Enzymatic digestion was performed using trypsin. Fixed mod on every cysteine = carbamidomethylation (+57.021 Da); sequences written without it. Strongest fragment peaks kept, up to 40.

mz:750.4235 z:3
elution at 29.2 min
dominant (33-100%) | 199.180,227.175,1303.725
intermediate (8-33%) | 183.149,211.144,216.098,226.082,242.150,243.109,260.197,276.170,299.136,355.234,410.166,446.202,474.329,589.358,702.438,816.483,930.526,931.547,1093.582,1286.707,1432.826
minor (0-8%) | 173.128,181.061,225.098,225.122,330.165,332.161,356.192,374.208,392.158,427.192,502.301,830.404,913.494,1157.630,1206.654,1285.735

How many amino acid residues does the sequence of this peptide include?
Residue count: 19.

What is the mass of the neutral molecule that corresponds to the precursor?
2248.249 Da, which is the difference m/z − 1.00728 multiplied by 3.

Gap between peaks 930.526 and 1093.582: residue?
That is a gap of 163.056, so it matches tyrosine (Y) (residue mass 163.063).

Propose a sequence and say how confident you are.
ILQNTTFKPLYNNLDTIIK
Certainty: secure, 99%
Could also be: none found

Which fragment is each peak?
* 199.18 = a2
* 1303.73 = y11
* 227.18 = b2
* 260.20 = y2
* 276.17 = int FK
* 930.53 = y8
* 474.33 = y4
* 242.15 = int LQ
* 1093.58 = y9
* 589.36 = y5
* 355.23 = b3
* 216.10 = int NT
* 243.11 = int QN
* 183.15 = int PL-CO
* 1286.71 = y11-NH3
* 816.48 = y7
* 702.44 = y6
* 211.14 = int PL
* 502.30 = int KPLY
* 392.16 = int YNN
* 913.49 = y8-NH3
* 356.19 = int LQN
* 374.21 = int PLY
* 330.17 = int LDT

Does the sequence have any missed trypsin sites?
No missed sites.

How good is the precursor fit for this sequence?
Calculated m/z: 750.4228; error: +0.9 ppm.